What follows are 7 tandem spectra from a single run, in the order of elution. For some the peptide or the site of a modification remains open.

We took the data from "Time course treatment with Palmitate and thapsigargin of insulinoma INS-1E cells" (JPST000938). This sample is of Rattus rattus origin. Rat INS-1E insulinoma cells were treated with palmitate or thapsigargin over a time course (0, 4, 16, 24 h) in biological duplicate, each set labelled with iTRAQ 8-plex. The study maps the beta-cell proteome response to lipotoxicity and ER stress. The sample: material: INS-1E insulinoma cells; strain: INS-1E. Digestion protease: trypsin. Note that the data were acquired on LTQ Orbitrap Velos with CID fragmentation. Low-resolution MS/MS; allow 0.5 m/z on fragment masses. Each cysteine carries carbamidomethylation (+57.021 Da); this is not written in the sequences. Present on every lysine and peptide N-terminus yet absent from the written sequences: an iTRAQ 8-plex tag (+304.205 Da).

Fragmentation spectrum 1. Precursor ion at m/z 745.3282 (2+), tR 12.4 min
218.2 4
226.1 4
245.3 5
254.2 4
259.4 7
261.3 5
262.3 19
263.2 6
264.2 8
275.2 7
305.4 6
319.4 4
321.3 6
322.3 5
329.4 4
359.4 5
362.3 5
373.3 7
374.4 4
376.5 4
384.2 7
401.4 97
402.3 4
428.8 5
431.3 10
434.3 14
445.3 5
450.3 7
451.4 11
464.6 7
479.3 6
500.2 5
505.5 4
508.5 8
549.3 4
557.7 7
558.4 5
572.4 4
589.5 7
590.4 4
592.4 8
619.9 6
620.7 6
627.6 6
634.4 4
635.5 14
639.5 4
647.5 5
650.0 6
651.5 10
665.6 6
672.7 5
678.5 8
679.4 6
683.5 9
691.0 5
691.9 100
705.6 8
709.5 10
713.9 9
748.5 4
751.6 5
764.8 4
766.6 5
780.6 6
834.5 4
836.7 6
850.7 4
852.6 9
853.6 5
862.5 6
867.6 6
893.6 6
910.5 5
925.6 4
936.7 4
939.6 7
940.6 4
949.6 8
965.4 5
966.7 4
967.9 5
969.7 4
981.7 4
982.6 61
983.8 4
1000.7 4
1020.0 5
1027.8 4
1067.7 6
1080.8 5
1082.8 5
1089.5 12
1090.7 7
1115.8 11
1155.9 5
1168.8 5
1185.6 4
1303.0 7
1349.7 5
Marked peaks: no assignments
Proposed peptide: unassigned

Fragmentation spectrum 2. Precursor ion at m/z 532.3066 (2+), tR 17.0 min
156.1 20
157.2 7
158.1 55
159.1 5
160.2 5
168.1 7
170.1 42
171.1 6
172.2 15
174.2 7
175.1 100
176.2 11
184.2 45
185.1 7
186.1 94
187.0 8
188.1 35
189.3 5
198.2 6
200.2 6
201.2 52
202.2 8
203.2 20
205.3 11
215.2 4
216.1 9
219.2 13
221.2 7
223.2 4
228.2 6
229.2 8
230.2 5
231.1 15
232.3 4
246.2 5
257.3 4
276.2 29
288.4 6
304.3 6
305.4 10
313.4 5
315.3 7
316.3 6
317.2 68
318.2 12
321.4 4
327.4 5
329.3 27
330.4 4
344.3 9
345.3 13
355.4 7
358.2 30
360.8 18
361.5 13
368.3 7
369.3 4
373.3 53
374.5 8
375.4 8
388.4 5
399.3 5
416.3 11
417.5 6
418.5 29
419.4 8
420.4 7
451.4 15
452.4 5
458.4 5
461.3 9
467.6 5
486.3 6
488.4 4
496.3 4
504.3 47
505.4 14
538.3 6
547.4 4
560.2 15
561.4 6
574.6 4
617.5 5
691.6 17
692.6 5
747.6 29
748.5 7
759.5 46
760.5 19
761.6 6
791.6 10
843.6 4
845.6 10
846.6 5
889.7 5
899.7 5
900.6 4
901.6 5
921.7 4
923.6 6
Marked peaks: no assignments
Proposed peptide: unidentified

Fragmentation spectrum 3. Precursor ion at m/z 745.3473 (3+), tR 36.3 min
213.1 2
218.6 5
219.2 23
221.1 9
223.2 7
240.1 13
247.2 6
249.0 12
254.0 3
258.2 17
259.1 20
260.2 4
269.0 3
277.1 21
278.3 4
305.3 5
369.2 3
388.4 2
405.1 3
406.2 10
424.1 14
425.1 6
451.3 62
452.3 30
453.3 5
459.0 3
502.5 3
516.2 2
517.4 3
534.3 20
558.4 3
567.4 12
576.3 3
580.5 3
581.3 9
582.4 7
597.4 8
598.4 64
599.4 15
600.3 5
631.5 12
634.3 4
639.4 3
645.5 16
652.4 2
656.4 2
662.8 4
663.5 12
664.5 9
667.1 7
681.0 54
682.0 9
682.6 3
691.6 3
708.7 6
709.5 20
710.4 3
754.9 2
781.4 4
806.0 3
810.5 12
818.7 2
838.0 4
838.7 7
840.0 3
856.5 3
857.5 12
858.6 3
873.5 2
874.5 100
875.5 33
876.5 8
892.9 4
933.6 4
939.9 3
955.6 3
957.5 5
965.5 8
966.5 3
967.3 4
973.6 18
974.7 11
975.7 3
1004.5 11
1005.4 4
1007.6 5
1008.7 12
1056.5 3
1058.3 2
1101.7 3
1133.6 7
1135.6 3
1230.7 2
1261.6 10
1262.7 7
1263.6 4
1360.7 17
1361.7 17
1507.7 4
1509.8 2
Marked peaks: no assignments
Proposed peptide: unidentified

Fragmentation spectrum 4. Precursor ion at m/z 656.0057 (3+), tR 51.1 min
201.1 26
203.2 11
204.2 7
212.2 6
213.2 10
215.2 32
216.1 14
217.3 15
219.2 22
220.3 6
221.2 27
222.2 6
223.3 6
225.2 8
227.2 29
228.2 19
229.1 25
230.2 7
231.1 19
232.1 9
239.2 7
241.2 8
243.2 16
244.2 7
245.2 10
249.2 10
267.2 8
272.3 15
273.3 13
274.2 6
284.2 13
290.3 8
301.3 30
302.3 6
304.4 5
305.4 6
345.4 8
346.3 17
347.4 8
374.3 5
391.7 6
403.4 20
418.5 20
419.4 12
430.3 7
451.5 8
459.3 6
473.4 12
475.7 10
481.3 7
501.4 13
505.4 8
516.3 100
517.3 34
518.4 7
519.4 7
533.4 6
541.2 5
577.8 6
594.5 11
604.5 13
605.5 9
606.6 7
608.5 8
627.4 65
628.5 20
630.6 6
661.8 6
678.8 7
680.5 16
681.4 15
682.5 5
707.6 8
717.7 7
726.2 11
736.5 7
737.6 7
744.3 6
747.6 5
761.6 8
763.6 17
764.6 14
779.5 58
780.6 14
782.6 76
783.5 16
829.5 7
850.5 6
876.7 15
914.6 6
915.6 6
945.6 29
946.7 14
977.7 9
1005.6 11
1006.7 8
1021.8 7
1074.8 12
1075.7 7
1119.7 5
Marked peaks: no assignments
Proposed peptide: no confident match

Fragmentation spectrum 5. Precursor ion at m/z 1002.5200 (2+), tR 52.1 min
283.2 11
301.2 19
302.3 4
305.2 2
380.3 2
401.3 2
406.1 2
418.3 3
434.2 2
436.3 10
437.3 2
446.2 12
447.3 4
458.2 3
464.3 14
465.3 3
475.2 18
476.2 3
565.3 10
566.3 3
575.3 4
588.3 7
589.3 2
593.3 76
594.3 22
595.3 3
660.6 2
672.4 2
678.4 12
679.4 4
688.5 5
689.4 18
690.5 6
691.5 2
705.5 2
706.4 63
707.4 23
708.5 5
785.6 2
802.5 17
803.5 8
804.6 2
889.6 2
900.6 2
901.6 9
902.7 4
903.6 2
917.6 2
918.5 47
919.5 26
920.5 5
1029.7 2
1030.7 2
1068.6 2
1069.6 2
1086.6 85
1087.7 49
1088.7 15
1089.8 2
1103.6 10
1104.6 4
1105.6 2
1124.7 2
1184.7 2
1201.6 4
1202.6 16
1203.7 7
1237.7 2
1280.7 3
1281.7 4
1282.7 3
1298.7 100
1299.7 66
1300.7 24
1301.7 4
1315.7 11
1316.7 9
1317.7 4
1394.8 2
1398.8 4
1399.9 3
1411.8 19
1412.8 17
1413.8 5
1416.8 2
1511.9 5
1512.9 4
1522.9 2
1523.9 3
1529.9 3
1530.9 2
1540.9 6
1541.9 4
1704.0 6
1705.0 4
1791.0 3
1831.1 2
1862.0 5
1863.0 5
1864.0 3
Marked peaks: {"434.2": "y(4)", "588.3": "y(6) +PG", "1029.7": "y(10)", "1086.6": "y(11) +G", "593.3": "y(12)²⁺ +V", "918.5": "b(6)", "1416.8": "b(11)", "301.2": "y(3)-H2O", "1068.6": "y(11)-H2O", "802.5": "b(5)-NH3", "900.6": "b(6)-H2O", "901.6": "b(6)-NH3", "1398.8": "b(11)-H2O", "589.3": "y(6) M+1", "803.5": "b(5)-NH3 M+1", "902.7": "b(6)-NH3 M+1", "919.5": "b(6) M+1", "1087.7": "y(11) M+1"}
Proposed peptide: GERGDVGIRGDPGDSGR
Confidence: moderate

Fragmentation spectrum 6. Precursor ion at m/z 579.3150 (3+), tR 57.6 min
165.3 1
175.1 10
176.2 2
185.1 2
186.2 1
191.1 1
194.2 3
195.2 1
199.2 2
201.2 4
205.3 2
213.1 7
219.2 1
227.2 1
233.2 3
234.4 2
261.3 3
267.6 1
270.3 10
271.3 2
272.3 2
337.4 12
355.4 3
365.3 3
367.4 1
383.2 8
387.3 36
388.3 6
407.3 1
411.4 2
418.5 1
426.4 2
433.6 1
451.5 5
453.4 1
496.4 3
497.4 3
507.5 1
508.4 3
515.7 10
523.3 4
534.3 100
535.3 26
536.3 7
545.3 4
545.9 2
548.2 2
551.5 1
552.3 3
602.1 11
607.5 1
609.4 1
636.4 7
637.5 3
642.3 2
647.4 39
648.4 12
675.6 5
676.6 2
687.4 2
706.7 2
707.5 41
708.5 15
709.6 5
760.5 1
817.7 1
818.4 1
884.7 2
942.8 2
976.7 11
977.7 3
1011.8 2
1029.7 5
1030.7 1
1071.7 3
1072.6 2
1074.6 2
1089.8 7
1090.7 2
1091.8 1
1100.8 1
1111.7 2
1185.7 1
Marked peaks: no assignments
Proposed peptide: unassigned

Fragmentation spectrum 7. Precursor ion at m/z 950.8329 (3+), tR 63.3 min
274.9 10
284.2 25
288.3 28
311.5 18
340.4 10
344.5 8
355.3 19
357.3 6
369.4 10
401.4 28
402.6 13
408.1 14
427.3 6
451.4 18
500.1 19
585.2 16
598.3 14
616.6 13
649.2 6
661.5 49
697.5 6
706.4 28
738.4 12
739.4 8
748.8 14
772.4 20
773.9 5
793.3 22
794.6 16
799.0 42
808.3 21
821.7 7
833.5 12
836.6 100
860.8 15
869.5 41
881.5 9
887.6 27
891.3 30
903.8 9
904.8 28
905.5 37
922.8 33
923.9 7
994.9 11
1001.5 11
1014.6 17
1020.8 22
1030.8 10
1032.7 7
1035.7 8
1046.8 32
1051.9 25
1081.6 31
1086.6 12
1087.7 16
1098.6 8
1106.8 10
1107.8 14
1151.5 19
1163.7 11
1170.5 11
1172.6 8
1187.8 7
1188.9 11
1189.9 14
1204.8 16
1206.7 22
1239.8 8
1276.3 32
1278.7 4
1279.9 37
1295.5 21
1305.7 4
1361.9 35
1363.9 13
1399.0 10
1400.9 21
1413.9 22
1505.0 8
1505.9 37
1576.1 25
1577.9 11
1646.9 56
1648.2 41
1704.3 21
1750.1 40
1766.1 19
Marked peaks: no assignments
Proposed peptide: unknown